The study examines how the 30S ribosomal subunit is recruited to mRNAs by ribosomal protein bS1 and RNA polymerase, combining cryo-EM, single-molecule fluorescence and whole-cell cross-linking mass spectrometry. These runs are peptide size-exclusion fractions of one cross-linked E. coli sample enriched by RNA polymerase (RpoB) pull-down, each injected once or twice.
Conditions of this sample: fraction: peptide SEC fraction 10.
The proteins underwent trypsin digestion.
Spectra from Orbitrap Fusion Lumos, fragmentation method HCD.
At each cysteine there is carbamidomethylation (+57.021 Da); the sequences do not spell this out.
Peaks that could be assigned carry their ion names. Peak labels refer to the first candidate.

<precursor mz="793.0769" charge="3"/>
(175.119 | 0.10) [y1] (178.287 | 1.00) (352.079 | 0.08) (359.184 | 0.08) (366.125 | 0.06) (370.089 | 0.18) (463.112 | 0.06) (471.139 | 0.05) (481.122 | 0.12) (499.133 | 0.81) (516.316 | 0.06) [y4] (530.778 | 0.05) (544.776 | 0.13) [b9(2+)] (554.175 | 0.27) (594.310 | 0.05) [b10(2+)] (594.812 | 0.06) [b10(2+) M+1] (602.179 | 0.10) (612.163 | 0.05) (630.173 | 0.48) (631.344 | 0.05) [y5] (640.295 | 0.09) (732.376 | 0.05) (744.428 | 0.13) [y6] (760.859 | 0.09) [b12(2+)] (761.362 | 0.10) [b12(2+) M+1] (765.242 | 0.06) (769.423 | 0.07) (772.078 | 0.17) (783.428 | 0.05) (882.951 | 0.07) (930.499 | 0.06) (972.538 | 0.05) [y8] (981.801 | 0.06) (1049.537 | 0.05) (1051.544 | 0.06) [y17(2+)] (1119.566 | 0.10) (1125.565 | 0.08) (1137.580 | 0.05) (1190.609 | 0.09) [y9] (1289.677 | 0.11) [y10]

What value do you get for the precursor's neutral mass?
Neutral mass: 2376.209 Da; formula: (m/z − 1.00728) × 3.

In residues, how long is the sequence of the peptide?
Its length is 19 residues.

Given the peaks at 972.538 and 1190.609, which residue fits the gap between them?
The peaks are 218.071 apart, matching tryptophan (W) with dioxidation with residue mass 218.069.

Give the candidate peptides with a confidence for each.
KM(ox)VEREEAVVW(diox)DILDEVIR
Chance of being right: 0.90

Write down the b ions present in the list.
b9, b10 and b12.

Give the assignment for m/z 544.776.
m/z 544.776, ion b9(2+), the first 9 residues (KMVEREEAV), charge 2+.

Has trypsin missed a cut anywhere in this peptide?
2, on the C-terminal side of K1 and R5.